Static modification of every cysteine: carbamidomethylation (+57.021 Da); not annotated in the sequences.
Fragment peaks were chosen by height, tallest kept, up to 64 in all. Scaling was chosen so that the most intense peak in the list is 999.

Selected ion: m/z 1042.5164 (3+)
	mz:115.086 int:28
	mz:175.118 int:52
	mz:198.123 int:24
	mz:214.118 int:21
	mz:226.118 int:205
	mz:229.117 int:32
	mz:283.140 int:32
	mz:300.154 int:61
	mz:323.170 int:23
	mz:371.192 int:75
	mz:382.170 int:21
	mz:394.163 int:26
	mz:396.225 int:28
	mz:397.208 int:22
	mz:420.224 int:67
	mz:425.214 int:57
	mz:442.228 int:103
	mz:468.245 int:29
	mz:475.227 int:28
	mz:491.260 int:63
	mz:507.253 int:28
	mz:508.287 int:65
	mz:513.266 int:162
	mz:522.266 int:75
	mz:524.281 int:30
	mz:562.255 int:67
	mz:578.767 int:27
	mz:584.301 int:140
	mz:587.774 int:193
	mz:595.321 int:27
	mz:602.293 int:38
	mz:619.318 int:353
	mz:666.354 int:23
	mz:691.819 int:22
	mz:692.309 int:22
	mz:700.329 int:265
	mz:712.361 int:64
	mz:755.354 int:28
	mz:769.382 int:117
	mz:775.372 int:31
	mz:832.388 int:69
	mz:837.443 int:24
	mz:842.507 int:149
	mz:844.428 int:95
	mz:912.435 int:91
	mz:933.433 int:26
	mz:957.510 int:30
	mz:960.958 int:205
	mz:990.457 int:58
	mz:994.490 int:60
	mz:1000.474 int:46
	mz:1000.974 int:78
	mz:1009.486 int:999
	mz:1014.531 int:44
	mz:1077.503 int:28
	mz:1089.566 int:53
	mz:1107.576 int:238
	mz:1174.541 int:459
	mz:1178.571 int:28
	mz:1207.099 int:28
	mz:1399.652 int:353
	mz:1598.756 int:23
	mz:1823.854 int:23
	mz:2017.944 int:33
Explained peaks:
- 175.118: y(1) +R
- 475.227: y(4) +GQD
- 562.255: y(5) +S
- 775.372: y(8) +GGV
- 832.388: y(9) +G
- 933.433: y(10) +T
- 990.457: y(11) +G
- 1174.541: y(13) +PS
- 587.774: y(13)^2+
- 1399.652: y(15) +PQ
- 700.329: y(15)^2+
- 1598.756: y(17) +AQ
- 1823.854: y(19) +PQ
- 912.435: y(19)^2+
- 960.958: y(20)^2+ +P
- 1009.486: y(21)^2+ +P
- 1207.099: y(25)^2+
- 229.117: b(2) +DL
- 300.154: b(3) +A
- 371.192: b(4) +A
- 442.228: b(5) +A
- 513.266: b(6) +A
- 584.301: b(7) +A
- 712.361: b(8) +Q
- 769.382: b(9) +G
- 994.490: b(11) +PQ
- 1107.576: b(12) +L
- 578.767: y(13)-H2O^2+
- 691.819: y(15)-NH3^2+
- 755.354: y(16)-H2O^2+
- 1000.474: y(21)-H2O^2+
- 1000.974: y(21)-NH3^2+
- 1089.566: b(12)-H2O
- 198.123: int. PQ-CO
- 214.118: int. AAA
- 226.118: int. PQ
- 283.140: int. QGP
- 323.170: int. PPQ
- 396.225: int. GPQL
- 420.224: int. PPPQ
- 425.214: int. PQAQ
- 491.260: int. PPPQA
- 522.266: int. PPQAQ
- 619.318: int. PPPQAQ
Top hit: DLAAAAAQGPQLPPPQAQPQPSGTGGGVSGQDR at M+1 (fairly confident, 90%)
PTMs: none | Calculated monoisotopic mass: 3123.5334 Da | Taxon: Homo sapiens | Observed mass: 3124.527 Da (M+1 peak)

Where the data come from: This sample is of Homo sapiens origin. Enzyme: trypsin. Fragmentation mode: HCD.